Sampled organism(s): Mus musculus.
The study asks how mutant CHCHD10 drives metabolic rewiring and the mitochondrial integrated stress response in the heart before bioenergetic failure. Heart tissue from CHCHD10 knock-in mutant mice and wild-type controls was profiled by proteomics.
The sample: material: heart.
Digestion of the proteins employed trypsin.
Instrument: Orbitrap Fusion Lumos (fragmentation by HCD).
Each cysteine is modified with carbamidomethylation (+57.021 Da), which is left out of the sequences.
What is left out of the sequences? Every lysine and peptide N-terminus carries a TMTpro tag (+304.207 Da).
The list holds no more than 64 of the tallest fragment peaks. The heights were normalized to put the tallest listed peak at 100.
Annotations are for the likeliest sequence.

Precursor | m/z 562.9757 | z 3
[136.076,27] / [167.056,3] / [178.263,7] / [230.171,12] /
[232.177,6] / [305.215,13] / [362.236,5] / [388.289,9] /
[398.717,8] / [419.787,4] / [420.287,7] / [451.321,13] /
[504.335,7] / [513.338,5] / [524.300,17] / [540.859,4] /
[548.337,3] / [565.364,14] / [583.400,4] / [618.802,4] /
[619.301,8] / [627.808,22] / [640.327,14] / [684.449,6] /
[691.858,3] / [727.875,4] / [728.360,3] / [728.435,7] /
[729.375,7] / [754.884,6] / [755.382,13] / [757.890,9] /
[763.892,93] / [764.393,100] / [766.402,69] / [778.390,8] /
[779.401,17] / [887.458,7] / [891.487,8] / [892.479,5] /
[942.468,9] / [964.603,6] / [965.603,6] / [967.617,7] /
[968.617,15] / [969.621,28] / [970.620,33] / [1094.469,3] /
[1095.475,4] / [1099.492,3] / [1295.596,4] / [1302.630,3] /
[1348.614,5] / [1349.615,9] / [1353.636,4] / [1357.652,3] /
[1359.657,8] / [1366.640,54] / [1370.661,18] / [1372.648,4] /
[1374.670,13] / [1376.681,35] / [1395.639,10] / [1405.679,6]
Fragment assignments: 136.076: immonium Y, 524.300: y5(2+), 779.401: b4-NH3, 640.327: b3, 565.364: y2, 451.321: y1, 305.215: cleaved tag, 942.468: b5-NH3, 891.487: y4, 398.717: b4(2+), 362.236: b1, 618.802: b7(2+), 548.337: y2-NH3
Proposed peptide: GYDRYYNK
Match confidence: firm
Mods: only the fixed ones; Theoretical neutral mass: 1685.9023 Da; Mass error: +1.8 ppm; Bonds covered: 5 of 7; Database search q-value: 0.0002; Organism: Mus musculus; Measured neutral mass: 1685.905 Da